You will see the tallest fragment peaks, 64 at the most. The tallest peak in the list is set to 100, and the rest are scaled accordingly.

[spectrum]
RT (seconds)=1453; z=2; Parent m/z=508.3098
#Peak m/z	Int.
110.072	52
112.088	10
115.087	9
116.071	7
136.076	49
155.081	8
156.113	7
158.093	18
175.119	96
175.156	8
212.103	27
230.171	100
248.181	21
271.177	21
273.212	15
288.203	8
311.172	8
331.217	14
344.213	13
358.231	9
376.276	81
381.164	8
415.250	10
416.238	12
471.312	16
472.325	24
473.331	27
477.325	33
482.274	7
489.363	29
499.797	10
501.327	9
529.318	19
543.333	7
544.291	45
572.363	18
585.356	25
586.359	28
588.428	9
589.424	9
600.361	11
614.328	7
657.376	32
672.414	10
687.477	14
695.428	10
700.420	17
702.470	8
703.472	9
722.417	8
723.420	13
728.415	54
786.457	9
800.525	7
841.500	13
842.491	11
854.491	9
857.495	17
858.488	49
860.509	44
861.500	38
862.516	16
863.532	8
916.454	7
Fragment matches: y1 at 175.12, y2 at 288.20, y4 at 472.33, b1 at 344.21, b2 at 415.25, b3 at 544.29, b4 at 657.38, b5 at 728.42, b6 at 841.50, y1-NH3 at 158.09, y2-NH3 at 271.18, a5 at 700.42, prec-NH3(2+) at 499.80, Imm-R-NH3 at 112.09, whole tag at 230.17
Candidates, best first: {"(+229.16)-NAEIALR": "99%"}
Mods: a TMT 6/10/11-plex tag on the N-terminus
Mass error: +2.5 ppm
Share of listed intensity explained: 35%
Cleavages seen: 6 of 6
Neutral mass: 1014.605 Da
Residues whose order the peaks leave open: none
Another precursor seems to contribute: (+229.16)-QLNHPNVIK(+229.16), charge 3, m/z 507.65; its peaks: y1 at 376.28, b2 at 471.31, y2 at 489.36, b3 at 585.36, y3 at 588.43, y4 at 702.47, b4 at 722.42

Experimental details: The sample was taken from Rattus norvegicus. Proteins were proteolysed with trypsin. Peptides were fragmented with HCD and the spectra were recorded on Q Exactive HF.